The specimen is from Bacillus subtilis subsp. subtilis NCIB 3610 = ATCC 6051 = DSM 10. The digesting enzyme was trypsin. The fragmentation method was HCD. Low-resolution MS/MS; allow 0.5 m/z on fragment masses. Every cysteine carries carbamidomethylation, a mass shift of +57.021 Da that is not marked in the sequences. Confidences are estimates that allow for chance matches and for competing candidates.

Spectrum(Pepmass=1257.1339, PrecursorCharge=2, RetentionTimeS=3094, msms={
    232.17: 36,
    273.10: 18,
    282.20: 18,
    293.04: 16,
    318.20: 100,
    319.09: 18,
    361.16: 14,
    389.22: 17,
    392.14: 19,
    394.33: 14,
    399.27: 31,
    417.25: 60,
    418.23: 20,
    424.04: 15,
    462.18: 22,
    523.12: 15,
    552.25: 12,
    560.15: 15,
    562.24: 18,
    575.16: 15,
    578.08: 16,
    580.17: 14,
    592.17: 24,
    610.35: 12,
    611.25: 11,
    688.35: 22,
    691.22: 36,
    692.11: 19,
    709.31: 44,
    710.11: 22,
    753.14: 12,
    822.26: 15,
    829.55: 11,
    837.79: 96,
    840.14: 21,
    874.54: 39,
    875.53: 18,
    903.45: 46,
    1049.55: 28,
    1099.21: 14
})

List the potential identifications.
SVMVYEMPALVGPHQGELLTEGR (prob. 99%)

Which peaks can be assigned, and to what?
232.17 (y2), 318.20 (b3), 361.16 (y3), 389.22 (a4), 399.27 (b4-H2O), 417.25 (b4), 418.23 (b4 M+1), 462.18 (y4), 552.25 (a5), 562.24 (b5-H2O), 580.17 (b5), 688.35 (y6), 691.22 (b6-H2O), 692.11 (b6-H2O M+1), 709.31 (b6), 710.11 (b6 M+1), 837.79 (y16^2+), 874.54 (y8), 875.53 (y8 M+1), 903.45 (y17^2+)

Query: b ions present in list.
b3, b4, b5 and b6.